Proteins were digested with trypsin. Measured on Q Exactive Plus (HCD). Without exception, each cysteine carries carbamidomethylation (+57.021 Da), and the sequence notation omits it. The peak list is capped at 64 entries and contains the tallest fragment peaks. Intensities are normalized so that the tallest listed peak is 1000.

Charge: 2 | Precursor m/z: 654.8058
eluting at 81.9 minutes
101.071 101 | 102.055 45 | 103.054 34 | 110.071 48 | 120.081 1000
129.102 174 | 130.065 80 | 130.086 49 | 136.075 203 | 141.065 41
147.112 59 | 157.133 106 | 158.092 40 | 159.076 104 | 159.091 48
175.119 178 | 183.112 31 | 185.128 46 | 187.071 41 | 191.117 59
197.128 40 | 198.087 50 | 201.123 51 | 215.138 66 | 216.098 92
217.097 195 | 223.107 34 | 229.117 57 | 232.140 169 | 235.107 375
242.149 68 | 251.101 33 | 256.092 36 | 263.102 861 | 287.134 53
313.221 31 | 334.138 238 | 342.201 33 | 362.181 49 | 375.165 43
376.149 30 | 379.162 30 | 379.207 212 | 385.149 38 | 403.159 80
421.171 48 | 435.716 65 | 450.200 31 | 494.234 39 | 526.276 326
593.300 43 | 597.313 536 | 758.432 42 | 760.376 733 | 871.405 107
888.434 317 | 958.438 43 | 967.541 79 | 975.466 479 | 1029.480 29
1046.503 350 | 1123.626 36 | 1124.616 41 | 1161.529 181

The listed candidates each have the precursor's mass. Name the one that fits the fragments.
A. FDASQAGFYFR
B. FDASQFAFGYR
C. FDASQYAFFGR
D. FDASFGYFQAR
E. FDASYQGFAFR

Best fit: C
Matched b and y fragment ions: 9 for A, 9 for B, 13 for C, 8 for D and 9 for E.

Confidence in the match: firm
Peak annotations: Imm-Q at 101.07 | Imm-F at 120.08 | Imm-Y at 136.08 | internal-AS-H2O at 141.07 | y1-NH3 at 158.09 | internal-AS at 159.08 | y1 at 175.12 | internal-DA at 187.07 | internal-SQ-H2O at 198.09 | internal-SQ at 216.10 | y2 at 232.14 | a2 at 235.11 | b2 at 263.10 | internal-ASQ at 287.13 | b3 at 334.14 | y3-NH3 at 362.18 | internal-SQY at 379.16 | y3 at 379.21 | b4-H2O at 403.16 | b4 at 421.17 | internal-ASQY at 450.20 | y4 at 526.28 | y5 at 597.31 | y6 at 760.38 | y7-NH3 at 871.41 | y7 at 888.43 | y8-NH3 at 958.44 | y8 at 975.47 | y9-NH3 at 1029.48 | y9 at 1046.50 | y10 at 1161.53